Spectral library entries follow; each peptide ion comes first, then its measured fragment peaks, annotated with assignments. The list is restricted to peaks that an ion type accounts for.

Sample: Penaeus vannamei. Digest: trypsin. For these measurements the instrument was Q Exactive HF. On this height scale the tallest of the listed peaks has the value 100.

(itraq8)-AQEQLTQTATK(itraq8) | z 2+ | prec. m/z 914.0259
305.209   37 (intact tag),
348.255   10 (a1),
376.247   100 (b1),
451.316   64 (y1),
476.313   12 (a2),
504.307   46 (b2),
552.365   33 (y2),
605.348   11 (a3),
623.401   26 (y3),
633.348   44 (b3),
724.449   26 (y4),
761.407   60 (b4),
835.485   8 (y5-NH3),
846.500   10 (a5),
852.507   11 (y5),
874.494   45 (b5),
905.024   14 (prec-H2O^2),
905.513   24 (prec-NH3^2),
953.558   26 (y6),
957.531   12 (b6-H2O),
975.537   19 (b6),
1066.639   13 (y7),
1085.592   8 (b7-H2O),
1103.599   20 (b7),
1186.637   8 (b8-H2O),
1194.698   10 (y8),
1204.648   16 (b8),
1275.692   11 (b9),
1323.747   8 (y9),
1376.734   9 (b10),
1451.785   9 (y10)
Match confidence: 99%

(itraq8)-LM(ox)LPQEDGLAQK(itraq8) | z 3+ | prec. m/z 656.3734
355.160   3 (internal PQE),
390.296   8 (a1),
418.291   100 (b1),
451.316   23 (y1),
470.186   3 (internal PQED),
527.206   3 (internal PQEDG),
562.349   7 (y2-NH3),
565.331   13 (b2),
579.376   6 (y2),
650.415   12 (y3),
678.416   18 (b3),
903.511   10 (b5),
1204.616   6 (b8)
Match confidence: 99%